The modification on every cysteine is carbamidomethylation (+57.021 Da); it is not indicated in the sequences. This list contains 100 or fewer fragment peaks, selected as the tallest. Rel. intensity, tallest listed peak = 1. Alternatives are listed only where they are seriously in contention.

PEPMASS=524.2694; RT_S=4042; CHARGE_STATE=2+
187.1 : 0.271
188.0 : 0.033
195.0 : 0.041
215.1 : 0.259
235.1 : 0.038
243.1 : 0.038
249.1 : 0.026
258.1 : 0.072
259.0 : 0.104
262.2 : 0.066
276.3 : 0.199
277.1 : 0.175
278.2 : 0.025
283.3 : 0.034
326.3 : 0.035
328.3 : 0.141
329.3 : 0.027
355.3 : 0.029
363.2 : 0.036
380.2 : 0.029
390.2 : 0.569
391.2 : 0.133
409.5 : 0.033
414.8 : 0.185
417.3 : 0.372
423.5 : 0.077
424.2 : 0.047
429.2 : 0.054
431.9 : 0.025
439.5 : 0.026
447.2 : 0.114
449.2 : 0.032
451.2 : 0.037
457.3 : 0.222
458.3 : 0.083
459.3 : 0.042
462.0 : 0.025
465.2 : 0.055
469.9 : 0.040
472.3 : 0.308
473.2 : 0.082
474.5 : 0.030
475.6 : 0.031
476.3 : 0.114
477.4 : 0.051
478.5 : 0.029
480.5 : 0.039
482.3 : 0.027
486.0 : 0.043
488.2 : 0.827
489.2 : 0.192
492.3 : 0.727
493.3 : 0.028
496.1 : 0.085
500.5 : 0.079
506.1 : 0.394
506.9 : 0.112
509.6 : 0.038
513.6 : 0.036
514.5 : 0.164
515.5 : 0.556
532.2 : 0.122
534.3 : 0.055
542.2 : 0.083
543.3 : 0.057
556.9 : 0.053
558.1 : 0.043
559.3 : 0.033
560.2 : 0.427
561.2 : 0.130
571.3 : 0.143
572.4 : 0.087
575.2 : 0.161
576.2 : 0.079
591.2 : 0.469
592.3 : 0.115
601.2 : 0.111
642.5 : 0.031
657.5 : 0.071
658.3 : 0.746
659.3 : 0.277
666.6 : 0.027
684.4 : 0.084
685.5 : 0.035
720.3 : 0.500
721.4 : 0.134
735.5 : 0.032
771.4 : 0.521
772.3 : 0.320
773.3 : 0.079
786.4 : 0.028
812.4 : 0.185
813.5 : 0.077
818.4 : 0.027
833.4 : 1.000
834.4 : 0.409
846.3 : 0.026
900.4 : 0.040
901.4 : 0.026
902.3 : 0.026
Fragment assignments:
262.2  y2 +SR
492.3  y4 +TE
591.2  y5 +V
720.3  y6 +E
328.3  b3 +EVV
457.3  b4 +E
657.5  b6 +VT
786.4  b7 +E
515.5  precursor-H2O++
458.3  b4 isotope
493.3  y4 isotope
592.3  y5 isotope
721.4  y6 isotope
Top hit: EVVEVTESR
How sure: 98%
Other candidates: -
Calculated mass: 1046.5244 Da
Share of listed intensity explained: 21%
Bond coverage: 5 of 8
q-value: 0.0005
Source protein: Ubiquitin carboxyl-terminal hydrolase BAP1 (Bap1, Q99PU7)
Taxon: Mus musculus
Order not shown by the fragments: E1-V3, S8-R9

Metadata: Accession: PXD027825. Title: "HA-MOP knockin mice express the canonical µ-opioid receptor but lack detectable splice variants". Origin (species): Mus musculus. Conditions of this sample: material: brain HA immunoprecipitate, HA-MOP gel band; genotype: HA-MOP knock-in (HA-tagged Oprm1); treatment: fentanyl; dose: 300 µg/kg i.p; time: 15 min; extract: anti-HA immunoprecipitation, in-gel tryptic digest. Proteins were subjected to digestion with trypsin. Fragmentation: CID; instrument: LTQ Orbitrap Velos. MS2 resolution: low (0.5 m/z tolerance).